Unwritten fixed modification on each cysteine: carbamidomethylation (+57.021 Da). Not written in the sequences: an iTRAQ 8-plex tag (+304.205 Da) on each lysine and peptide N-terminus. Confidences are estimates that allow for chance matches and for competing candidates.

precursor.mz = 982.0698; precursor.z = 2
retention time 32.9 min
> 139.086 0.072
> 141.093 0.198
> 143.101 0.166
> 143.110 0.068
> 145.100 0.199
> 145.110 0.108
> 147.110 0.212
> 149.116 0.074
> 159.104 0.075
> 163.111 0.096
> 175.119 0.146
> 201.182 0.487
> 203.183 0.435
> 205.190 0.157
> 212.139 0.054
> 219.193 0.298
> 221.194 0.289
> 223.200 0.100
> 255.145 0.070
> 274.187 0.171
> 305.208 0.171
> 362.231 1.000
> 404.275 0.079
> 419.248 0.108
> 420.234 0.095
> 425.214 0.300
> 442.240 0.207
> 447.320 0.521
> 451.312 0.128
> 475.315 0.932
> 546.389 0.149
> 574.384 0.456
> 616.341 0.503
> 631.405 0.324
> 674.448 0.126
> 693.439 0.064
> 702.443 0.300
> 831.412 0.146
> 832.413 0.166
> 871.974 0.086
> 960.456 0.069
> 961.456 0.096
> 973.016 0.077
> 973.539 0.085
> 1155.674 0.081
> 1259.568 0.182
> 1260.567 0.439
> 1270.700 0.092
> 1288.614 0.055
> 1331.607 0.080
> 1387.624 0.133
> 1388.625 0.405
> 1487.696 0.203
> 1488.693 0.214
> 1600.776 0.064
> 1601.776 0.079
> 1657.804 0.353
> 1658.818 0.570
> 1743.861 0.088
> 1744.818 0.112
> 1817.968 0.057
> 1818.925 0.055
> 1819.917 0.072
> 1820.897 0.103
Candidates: not identified
Observed mass: 1962.125 Da

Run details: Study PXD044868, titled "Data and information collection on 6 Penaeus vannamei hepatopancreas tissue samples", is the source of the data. Source organism: Penaeus vannamei. The sample: material: hepatopancreas; treatment: white spot syndrome virus infection; time: 12 h post infection. Digestion of the proteins employed trypsin. Instrument used: Q Exactive HF.